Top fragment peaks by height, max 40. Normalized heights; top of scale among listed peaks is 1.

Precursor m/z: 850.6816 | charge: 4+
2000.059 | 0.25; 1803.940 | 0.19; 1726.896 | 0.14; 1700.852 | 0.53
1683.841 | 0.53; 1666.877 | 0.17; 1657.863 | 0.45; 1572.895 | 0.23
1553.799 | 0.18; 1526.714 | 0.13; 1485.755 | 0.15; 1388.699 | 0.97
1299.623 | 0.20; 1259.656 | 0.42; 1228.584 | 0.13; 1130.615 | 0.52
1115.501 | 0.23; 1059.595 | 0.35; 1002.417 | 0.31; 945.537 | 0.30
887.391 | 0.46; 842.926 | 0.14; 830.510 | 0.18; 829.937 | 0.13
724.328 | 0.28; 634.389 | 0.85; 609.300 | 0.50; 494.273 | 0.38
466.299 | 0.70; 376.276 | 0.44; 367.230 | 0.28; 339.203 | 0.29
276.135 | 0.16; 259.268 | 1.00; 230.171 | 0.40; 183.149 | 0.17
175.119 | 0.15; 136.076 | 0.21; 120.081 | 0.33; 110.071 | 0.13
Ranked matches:
1. (+229.16)-HVPAPVDNAEEPLQFQVALLDYN(+0.98)DYVGR: very strong, 99%
Modified residues: a TMT 6/10/11-plex tag on the N-terminus and deamidation on N23; Calculated monoisotopic mass: 3398.6986 Da; Explained intensity: 64%; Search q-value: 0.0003; Organism: Bacillus subtilis; Measured neutral mass: 3398.697 Da; Stretches of unproven order: P3-A4, P5-V6, N8-A9, L13-Q14, F15-V17, Y25-G27
Identified fragments:
m/z 110.07: imm H
m/z 120.08: imm F
m/z 136.08: imm Y
m/z 175.12: y1
m/z 230.17: whole tag
m/z 276.14: internal-QF
m/z 339.20: internal-PLQ
m/z 367.23: b1
m/z 466.30: b2
m/z 494.27: y4
m/z 609.30: y5
m/z 634.39: b4
m/z 724.33: y6
m/z 830.51: b6
m/z 887.39: y7
m/z 945.54: b7
m/z 1002.42: y8
m/z 1115.50: y9
m/z 1130.62: b9
m/z 1228.58: y10
m/z 1259.66: b10
m/z 1299.62: y11
m/z 1388.70: b11
m/z 1485.76: b12
m/z 1726.90: b14

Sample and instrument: Taxonomy: Bacillus subtilis PY79. Sample conditions: strain: PY79; material: mature spores; extract: high pH reversed-phase peptide fraction; fraction: 2. Protease used: trypsin. Instrument for these spectra: Orbitrap Fusion.